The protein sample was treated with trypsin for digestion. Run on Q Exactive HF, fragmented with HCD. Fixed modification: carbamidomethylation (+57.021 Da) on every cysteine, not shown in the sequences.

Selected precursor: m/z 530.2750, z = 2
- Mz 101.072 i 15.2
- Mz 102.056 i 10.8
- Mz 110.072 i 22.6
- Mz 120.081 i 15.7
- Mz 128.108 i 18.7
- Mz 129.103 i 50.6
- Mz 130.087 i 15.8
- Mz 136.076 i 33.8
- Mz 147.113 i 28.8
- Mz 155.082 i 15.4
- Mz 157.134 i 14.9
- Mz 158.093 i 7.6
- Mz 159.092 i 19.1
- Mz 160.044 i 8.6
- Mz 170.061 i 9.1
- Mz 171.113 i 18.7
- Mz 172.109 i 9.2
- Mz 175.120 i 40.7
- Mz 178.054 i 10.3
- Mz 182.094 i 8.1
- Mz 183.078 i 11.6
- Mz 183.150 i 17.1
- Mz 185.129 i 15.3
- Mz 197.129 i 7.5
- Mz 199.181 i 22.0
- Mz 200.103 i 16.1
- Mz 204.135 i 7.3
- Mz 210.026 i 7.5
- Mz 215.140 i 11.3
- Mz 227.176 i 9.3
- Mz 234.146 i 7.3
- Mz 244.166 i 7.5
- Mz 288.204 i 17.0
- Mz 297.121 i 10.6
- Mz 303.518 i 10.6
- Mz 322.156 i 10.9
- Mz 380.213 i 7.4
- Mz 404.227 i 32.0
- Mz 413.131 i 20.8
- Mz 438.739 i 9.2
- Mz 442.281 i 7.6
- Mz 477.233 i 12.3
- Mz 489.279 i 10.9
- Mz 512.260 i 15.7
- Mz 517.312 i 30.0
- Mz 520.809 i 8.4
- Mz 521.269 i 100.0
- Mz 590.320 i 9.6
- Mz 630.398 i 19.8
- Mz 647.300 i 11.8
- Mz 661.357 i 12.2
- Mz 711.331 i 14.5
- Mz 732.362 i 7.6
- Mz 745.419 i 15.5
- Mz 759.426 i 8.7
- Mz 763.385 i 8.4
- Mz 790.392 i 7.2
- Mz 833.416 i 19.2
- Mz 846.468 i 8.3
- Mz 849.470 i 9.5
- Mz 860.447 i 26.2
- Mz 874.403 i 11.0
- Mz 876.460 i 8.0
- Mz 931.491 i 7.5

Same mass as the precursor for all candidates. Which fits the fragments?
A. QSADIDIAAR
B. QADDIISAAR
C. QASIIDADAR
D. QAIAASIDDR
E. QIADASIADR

The answer is B, QADDIISAAR.

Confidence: firm, 99%
Peak assignments: 175.120 (y1) | 404.227 (y4) | 517.312 (y5) | 630.398 (y6) | 745.419 (y7) | 860.447 (y8) | 931.491 (y9) | 200.103 (b2) | 158.093 (y1-NH3) | 182.094 (b2-H2O) | 183.078 (b2-NH3) | 297.121 (b3-H2O) | 413.131 (b4-NH3) | 101.072 (a1) | 172.109 (a2) | 521.269 (precursor-H2O^2)